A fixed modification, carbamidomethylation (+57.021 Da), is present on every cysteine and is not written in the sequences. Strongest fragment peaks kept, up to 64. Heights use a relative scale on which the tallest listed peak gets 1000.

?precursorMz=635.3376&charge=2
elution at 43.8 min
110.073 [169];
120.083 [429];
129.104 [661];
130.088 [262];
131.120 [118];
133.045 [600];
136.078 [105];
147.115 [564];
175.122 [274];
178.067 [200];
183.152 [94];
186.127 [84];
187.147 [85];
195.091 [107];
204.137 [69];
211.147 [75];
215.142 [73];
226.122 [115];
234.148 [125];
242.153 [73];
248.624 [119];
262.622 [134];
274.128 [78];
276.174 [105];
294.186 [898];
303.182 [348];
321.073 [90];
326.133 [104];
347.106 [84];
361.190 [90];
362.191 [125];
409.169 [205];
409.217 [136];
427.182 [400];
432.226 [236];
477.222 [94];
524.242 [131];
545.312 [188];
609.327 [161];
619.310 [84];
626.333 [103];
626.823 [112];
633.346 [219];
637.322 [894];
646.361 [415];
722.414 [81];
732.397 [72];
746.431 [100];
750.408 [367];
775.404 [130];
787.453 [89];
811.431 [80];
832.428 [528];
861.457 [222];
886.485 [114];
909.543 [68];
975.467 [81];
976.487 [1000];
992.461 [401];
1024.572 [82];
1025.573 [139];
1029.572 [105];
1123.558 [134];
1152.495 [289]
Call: RLAYEIN(+0.98)DFK (99%)
Chemical formula: C58H88N14O18; Calculated monoisotopic mass: 1268.6401 Da; Share of listed intensity explained: 44%; Backbone bonds with an ion: 5 of 9; Source protein: Small ribosomal subunit protein bS6 (rpsF, A0A1D2L7S2); Taxon: Brochothrix thermosphacta; Observed mass: 1268.661 Da
What each peak is: 147.115 y1; 294.186 y2; 409.217 y3; 524.242 y4; 637.322 y5; 633.346 b5; 746.431 b6; 861.457 b7; 976.487 b8; 1123.558 b9; 129.104 y1-18; 130.088 y1-17; 276.174 y2-18; 626.333 precursor-18^2; 626.823 precursor-17^2; 120.083 imm. F; 136.078 imm. Y

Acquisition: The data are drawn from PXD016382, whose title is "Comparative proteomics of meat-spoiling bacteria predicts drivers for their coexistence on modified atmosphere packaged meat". Five meat-spoiling bacteria (Brochothrix thermosphacta and four lactic acid bacteria of the genera Carnobacterium and Leuconostoc) were grown in a meat simulation medium under constant aeration with air, 100% N2, 30% CO2/70% O2 or 30% CO2/70% N2. The study asks how oxygen and carbon dioxide reshape each species' proteome, using label-free quantitative proteomics of exponential-phase cells from triplicate cultures. Sample conditions: material: bacterial cells; medium: meat simulation medium; time: exponential growth phase. Protease used: trypsin. Data were collected with HCD fragmentation on Q Exactive HF-X.